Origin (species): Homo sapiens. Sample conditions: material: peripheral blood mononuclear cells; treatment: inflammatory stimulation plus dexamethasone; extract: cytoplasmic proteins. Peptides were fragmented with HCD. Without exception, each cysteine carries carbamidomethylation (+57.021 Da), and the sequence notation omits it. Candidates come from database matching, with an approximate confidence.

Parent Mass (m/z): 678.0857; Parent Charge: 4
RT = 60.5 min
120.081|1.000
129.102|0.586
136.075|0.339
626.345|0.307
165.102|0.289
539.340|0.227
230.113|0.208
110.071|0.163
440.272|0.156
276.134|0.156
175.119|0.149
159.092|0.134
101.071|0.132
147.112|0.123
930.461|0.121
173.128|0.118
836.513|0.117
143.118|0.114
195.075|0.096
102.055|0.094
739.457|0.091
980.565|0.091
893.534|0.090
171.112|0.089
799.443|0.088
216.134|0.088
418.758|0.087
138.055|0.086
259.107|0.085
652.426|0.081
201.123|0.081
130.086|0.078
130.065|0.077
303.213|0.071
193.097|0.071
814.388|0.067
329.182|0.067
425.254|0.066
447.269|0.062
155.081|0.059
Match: FQQM[+15.9949]WISKQEYDESGPSIVHRK
Estimated confidence: 0.99
Formula: C120H181N33O37S | Theoretical neutral mass: 2708.3017 Da | Precursor mass error: +4.4 ppm | Intensity explained: 72% | Bond coverage: 11 of 21 | Residues whose order the peaks leave open: F1-Q2, Q3-I6, S7-E13
Ion assignments:
120.081|1.000 [Imm-F]
129.102|0.586 [y1-H2O]
136.075|0.339 [Imm-Y]
626.345|0.307 [unassigned]
165.102|0.289 [unassigned]
539.340|0.227 [y4]
230.113|0.208 [unassigned]
110.071|0.163 [Imm-H]
440.272|0.156 [y3]
276.134|0.156 [b2]
175.119|0.149 [unassigned]
159.092|0.134 [Imm-W]
101.071|0.132 [Imm-Q]
147.112|0.123 [y1]
930.461|0.121 [y16^2]
173.128|0.118 [internal IS-CO]
836.513|0.117 [y7]
143.118|0.114 [unassigned]
195.075|0.096 [unassigned]
102.055|0.094 [Imm-E]
739.457|0.091 [y6]
980.565|0.091 [y9]
893.534|0.090 [y8]
171.112|0.089 [unassigned]
799.443|0.088 [unassigned]
216.134|0.088 [internal SK]
418.758|0.087 [y7^2]
138.055|0.086 [unassigned]
259.107|0.085 [b2-NH3]
652.426|0.081 [y5]
201.123|0.081 [internal IS]
130.086|0.078 [y1-NH3]
130.065|0.077 [unassigned]
303.213|0.071 [y2]
193.097|0.071 [unassigned]
814.388|0.067 [y14-NH3^2]
329.182|0.067 [unassigned]
425.254|0.066 [unassigned]
447.269|0.062 [y8^2]
155.081|0.059 [internal GP]